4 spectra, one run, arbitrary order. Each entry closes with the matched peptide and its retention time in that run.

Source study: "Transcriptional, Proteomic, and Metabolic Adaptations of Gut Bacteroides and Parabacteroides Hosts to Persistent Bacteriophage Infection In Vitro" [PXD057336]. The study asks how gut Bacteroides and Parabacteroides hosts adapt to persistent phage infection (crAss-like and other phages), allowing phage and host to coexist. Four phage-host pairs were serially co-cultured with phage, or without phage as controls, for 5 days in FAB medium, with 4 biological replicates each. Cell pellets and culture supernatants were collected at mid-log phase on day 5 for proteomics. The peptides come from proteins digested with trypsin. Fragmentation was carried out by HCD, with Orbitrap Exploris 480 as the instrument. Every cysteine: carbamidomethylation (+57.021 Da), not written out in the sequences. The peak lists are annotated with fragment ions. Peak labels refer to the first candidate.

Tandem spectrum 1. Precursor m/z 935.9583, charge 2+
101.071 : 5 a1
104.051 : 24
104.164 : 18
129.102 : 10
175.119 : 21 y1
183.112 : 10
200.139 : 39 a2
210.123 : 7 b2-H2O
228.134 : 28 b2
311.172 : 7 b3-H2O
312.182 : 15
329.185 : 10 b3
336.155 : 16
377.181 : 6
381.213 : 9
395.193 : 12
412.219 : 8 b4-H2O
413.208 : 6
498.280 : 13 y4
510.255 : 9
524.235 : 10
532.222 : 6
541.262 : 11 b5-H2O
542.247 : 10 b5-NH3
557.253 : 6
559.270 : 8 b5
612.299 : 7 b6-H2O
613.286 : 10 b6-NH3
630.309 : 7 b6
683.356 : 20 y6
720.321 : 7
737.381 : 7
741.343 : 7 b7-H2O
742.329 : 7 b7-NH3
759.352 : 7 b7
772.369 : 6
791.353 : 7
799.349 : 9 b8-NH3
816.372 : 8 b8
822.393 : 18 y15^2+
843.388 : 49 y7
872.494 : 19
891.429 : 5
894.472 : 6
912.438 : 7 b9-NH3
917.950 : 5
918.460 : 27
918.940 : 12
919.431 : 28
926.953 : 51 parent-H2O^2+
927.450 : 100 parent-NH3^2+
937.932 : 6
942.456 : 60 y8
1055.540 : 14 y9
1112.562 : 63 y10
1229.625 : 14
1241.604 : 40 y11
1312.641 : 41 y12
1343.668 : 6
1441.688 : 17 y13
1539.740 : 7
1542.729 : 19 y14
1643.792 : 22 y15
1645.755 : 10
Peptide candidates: {"QVTTEAEGIVCGQSVHR": "99%"}
Elution time: 49.5 minutes

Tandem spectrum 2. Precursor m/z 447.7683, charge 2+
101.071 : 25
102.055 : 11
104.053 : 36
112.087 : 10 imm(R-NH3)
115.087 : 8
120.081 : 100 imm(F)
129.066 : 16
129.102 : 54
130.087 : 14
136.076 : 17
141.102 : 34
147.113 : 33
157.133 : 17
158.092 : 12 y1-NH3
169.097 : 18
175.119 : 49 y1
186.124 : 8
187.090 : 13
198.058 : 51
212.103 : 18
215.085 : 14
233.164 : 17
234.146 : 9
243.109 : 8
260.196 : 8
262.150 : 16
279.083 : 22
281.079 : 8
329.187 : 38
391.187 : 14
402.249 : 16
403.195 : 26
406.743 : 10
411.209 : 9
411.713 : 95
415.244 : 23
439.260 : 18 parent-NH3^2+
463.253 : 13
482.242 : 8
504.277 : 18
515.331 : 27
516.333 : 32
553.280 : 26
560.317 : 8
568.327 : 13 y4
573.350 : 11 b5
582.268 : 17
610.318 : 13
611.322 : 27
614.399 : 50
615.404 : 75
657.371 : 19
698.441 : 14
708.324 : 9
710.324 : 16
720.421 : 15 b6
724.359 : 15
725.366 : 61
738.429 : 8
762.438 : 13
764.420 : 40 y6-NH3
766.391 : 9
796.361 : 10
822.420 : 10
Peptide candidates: {"IGRFVFR": "90%"}
Likely also present: GANVAGFMK [z=2] - b2 129.066, y1 147.113, b3 243.109, y4 482.242, y5 553.280, y7 766.391
Elution time: 51.1 minutes

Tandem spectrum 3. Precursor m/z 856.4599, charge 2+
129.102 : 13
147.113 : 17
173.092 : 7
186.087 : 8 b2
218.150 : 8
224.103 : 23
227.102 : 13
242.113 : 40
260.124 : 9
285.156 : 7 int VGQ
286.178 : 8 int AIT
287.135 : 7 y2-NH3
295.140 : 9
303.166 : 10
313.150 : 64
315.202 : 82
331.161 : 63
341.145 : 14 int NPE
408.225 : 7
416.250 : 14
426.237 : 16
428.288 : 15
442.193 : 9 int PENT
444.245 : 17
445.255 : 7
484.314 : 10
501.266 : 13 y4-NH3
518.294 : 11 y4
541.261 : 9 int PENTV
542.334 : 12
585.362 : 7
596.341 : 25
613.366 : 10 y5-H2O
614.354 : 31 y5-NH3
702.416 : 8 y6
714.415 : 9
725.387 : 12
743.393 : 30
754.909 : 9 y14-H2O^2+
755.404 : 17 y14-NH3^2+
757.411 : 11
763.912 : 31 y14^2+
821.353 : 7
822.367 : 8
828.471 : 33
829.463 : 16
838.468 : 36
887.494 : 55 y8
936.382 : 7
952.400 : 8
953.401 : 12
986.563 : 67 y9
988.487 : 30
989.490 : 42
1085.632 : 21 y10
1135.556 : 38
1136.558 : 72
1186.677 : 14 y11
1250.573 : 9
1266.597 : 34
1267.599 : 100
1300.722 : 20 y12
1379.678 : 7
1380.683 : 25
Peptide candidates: {"ANPENTVVGQAITLER": "90%"}
Likely also present: GTTAIMFCNTANLPAK [z=2] - y1 147.113, y2 218.150, b3 260.124, y3 315.202, b4 331.161, y4 428.288, b5 444.245, y7 714.415, y9 988.487, y10 1135.556, y11 1266.597, y12 1379.678
Elution time: 71.0 minutes

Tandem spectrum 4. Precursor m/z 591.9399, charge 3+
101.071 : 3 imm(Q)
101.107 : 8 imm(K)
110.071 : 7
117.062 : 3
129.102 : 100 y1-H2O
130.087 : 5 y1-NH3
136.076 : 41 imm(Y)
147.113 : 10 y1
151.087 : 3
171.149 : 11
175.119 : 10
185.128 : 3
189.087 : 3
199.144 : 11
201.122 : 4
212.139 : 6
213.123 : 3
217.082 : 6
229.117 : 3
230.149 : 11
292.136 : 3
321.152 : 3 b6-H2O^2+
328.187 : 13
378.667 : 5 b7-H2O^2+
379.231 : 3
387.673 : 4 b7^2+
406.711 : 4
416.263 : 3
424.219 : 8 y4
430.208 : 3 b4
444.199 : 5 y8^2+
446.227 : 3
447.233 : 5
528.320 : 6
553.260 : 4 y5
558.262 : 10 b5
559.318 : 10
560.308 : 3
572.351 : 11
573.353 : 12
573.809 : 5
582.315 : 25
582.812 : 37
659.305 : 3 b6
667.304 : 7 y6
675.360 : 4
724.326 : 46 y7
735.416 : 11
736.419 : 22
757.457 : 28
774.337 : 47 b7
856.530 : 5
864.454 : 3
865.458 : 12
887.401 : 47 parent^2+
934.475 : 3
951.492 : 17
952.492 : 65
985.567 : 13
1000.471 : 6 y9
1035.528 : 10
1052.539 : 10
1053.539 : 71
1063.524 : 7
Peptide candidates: {"GRDTQTDLYGNEGGYK": "99%"}
Likely also present: KTSEYGVQLR [z=2] - y1 175.119, b2 230.149, y3 416.263, b4 446.227, y5 572.351, y6 735.416, y7 864.454, y8 951.492, y9 1052.539
Elution time: 41.3 minutes